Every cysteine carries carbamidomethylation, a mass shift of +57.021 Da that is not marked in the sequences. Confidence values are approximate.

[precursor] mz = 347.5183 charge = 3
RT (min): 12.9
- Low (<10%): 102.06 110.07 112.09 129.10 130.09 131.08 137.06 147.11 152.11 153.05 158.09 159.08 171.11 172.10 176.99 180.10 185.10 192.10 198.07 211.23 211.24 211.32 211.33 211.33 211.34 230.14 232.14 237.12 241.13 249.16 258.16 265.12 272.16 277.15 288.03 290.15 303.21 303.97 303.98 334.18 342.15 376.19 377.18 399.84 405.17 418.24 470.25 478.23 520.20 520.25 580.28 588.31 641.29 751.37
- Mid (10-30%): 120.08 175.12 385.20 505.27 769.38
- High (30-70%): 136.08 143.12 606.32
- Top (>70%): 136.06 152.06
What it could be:
- TGIYTSDRK (prob. 99%)
PTMs: none
Chemical formula: C44H73N13O16
Share of listed intensity explained: 35%
Backbone bonds with an ion: 8 of 8
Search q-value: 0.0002
Organism: Mus musculus
Order not fixed by the main ion series: none
Labelled peaks: 112.09 [immonium R-NH3] | 129.10 [y1-H2O+] | 130.09 [y1-NH3+] | 131.08 [a2+] | 136.08 [immonium Y] | 147.11 [y1+] | 152.11 [y2++] | 159.08 [b2+] | 272.16 [b3+] | 303.21 [y2+] | 334.18 [internal GIY] | 376.19 [y6-H2O++] | 385.20 [y6++] | 418.24 [y3+] | 470.25 [y8++] | 505.27 [y4+] | 588.31 [y5-H2O+] | 606.32 [y5+] | 751.37 [y6-H2O+] | 769.38 [y6+]

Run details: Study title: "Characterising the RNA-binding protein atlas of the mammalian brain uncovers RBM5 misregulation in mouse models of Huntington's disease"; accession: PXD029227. Derived from Mus musculus. Sample conditions: material: brain hemisphere dissociated cells; genotype: wild type (R6/2 littermate); treatment: UV cross-linked (254 nm); extract: oligo(dT) pull-down of RNA-bound peptides; method: Q Exactive HF, C18 nanoLC, DDA. The protease here was trypsin. Fragmentation by HCD.